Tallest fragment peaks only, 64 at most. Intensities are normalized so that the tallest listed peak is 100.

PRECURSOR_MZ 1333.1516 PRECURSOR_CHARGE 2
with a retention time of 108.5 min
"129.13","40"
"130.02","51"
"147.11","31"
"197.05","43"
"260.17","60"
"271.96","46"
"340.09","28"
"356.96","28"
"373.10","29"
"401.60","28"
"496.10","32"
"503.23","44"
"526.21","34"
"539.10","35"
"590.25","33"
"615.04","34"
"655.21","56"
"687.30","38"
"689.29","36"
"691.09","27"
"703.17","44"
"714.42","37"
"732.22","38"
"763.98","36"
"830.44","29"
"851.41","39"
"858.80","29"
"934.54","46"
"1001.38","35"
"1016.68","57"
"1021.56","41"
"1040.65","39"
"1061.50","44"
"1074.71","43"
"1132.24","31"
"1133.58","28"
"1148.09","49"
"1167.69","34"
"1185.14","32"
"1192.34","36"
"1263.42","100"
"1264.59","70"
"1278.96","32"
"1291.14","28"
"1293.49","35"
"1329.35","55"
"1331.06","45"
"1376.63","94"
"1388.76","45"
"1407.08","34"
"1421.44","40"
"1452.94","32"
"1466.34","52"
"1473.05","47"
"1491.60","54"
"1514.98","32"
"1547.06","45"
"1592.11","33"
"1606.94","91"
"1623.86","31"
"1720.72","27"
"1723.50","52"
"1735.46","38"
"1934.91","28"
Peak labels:
147.11 → y1
260.17 → y2
503.23 → y5
590.25 → y6
1061.50 → y10
1263.42 → y12
1376.63 → y13
689.29 → y13(2+)
1074.71 → y20(2+)
1132.24 → y21(2+)
1167.69 → y22(2+)
732.22 → b7
129.13 → y1-H2O
1934.91 → a18
1264.59 → y12 iso1
Potential peptides:
  MTVADDVTLDDLIMAKDDLSGADIK [0.99]
Formula: C112H189N27O43S2 | Precursor mass error: +0.5 ppm | Share of listed intensity explained: 27% | Stretches of unproven order: M1-V3, D6-V7, T8-L12, M14-A15, K16-L19, G21-D23

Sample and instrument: Sample from Xenopus laevis. Recorded for this sample: material: egg extract; extract: biotinylated H3.3 N-terminal tail peptide pull-down, streptavidin beads. Proteolysis: trypsin. Data were collected with HCD fragmentation on Orbitrap Fusion. Low-resolution MS/MS; allow 0.5 m/z on fragment masses.